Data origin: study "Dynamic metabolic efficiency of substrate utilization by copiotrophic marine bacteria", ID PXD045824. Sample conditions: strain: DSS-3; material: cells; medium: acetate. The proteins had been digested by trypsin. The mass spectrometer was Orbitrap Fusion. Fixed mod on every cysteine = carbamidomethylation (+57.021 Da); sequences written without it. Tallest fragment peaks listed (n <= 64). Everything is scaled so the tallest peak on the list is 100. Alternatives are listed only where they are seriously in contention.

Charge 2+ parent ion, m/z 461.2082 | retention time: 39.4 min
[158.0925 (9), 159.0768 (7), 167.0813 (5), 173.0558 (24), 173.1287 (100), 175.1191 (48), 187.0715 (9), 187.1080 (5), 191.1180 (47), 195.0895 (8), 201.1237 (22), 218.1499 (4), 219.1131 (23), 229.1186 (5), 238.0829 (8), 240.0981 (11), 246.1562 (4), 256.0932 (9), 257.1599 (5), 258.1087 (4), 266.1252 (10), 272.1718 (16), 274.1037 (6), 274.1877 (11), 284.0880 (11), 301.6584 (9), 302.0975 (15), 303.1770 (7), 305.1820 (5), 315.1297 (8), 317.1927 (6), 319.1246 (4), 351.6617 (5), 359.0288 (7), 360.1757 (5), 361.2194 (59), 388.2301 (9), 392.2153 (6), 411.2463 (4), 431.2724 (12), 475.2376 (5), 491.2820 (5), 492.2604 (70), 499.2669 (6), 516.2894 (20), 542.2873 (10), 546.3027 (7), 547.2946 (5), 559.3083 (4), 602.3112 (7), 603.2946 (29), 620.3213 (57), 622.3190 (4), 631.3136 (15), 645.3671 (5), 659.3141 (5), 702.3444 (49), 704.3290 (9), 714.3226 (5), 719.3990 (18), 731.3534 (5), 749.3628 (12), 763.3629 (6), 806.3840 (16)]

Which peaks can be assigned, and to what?
y1 175.1191
y2 274.1877
y3 361.2194
y4 492.2604
y5 620.3213
y6 749.3628
y7 806.3840
b2 173.0558
b3 302.0975
y1-NH3 158.0925
y2-NH3 257.1599
y4-NH3 475.2376
y5-H2O 602.3112
y5-NH3 603.2946
y5-H2O++ 301.6584
y6-H2O 731.3534
b3-H2O 284.0880
a3 274.1037
int. GE-CO 159.0768
int. GE 187.0715
int. SV 187.1080
int. EQ-H2O 240.0981
int. EQ 258.1087
int. GEQ 315.1297

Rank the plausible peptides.
N(+0.98)GEQMSVR - firm, 99%

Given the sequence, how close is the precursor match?
Against the calculated m/z of 461.2084, the error is -0.4 ppm.

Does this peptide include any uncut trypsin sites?
No.